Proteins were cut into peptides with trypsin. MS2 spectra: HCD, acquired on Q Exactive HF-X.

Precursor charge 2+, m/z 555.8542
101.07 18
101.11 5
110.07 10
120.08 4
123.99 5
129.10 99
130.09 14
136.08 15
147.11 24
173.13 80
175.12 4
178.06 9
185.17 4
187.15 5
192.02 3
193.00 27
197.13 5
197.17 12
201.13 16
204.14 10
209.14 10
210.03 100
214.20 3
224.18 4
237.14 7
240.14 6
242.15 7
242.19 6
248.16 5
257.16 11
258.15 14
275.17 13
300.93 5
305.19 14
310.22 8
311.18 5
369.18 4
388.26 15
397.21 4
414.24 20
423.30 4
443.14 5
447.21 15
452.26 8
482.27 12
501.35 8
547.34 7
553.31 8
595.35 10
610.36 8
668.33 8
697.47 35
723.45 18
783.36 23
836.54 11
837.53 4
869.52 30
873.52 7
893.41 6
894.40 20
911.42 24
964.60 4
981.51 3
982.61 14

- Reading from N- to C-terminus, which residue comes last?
  K, lysine.

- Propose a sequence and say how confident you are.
  KIGDPVIIQK, probability 99%

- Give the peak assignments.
  147.11  y_1
275.17  y_2
388.26  y_3
501.35  y_4
697.47  y_6
869.52  y_8
982.61  y_9
242.19  b_2
414.24  b_4
610.36  b_6
723.45  b_7
836.54  b_8
964.60  b_9
129.10  y_1-H2O
130.09  y_1-NH3
257.16  y_2-H2O
258.15  y_2-NH3
224.18  b_2-H2O
397.21  b_4-NH3
101.11  a_1
214.20  a_2
547.34  p-NH3^2
310.22  PVI internal
369.18  GDPV internal
423.30  PVII internal
101.07  Q immonium
Probably mixed in: SLQDDTFTGK, 2+, precursor 556.27. Ions: b_2 201.13, y_2 204.14, y_3 305.19, y_4 452.26, y_5 553.31, y_6 668.33, y_7 783.36, y_8 911.42